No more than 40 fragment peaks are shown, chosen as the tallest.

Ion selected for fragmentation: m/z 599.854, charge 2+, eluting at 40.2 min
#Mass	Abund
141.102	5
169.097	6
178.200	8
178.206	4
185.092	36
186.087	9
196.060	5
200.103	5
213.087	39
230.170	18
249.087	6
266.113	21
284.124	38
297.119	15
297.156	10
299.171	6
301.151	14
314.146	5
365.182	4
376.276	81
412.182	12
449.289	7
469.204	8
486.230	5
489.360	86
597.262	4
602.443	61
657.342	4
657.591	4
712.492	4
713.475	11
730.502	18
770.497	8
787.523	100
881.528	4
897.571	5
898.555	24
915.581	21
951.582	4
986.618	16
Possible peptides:
  DPAQGQLLK(tmt) [very strong, 99%]
Modified residues: a TMT 6/10/11-plex tag on K9
Monoisotopic mass: 1197.6920 Da
Matched intensity: 88%
Assigned peaks:
y5 787.523
y2 489.360
y1 376.276
y3 602.443
b2 213.087
b3 284.124
a2 185.092
y6-NH3 898.555
y6 915.581
b3-H2O 266.113
tag ion 230.170
y4 730.502
y7 986.618
b4 412.182
y4-NH3 713.475
int(PAQ) 297.156
int(QG) 186.087
b5 469.204
y5-NH3 770.497
int(PA) 169.097
int(GQL) 299.171
int(QGQ) 314.146
int(PA-CO) 141.102
int(AQ) 200.103
y4-H2O 712.492
b6 597.262

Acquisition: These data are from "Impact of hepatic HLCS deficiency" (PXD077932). Sample: Mus musculus. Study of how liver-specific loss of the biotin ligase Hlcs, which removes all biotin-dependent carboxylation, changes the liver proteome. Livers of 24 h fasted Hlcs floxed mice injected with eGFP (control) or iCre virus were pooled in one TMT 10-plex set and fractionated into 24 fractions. The proteins had been digested by trypsin. The mass spectrometer used was Orbitrap Fusion Lumos, with HCD as the fragmentation method.